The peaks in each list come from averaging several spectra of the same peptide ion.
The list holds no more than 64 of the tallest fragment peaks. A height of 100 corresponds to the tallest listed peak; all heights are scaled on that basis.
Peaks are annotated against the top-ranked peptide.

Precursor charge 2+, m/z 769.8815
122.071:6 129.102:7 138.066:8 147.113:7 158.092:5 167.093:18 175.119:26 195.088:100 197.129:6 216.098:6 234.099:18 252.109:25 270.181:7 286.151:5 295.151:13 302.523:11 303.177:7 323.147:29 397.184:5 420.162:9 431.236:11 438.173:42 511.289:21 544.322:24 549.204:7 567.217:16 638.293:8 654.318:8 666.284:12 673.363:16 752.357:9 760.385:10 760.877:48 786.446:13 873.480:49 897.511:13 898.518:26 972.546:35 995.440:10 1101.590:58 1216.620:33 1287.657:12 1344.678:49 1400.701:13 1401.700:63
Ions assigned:
ion	m/z
y1+ +R	175.12
y2+ +Q	303.18
y3+ +Q	431.24
y4+ +I	544.32
y5+ +E	673.36
y6+ +L	786.45
y7+ +S	873.48
y8+ +V	972.55
y9+ +E	1101.59
y10+ +N(+0.98)	1216.62
y11+ +A	1287.66
y12+ +G	1344.68
y13+ +G	1401.70
b2+ +HG	195.09
b3+ +G	252.11
b4+ +A	323.15
b5+ +N(+0.98)	438.17
b6+ +E	567.22
b7+ +V	666.28
b10+ +SLE	995.44
y1-NH3+	158.09
y2-NH3+	286.15
b3-H2O+	234.10
b5-H2O+	420.16
b6-H2O+	549.20
a2+	167.09
a4+	295.15
a7+	638.29
precursor-H2O++	760.88
Candidates, best first:
  HGGAN(+0.98)EVSLEIQQR (0.99)
Modified residues: deamidation on N5 | Backbone bonds with an ion: 13 of 13 | From protein: 2-methylcitrate synthase (prpC, P31660) | Location: 235-248 | Protein's organism: Escherichia coli | Order taken from the database: none

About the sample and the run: The sample material stems from Escherichia coli. Fragmented using HCD.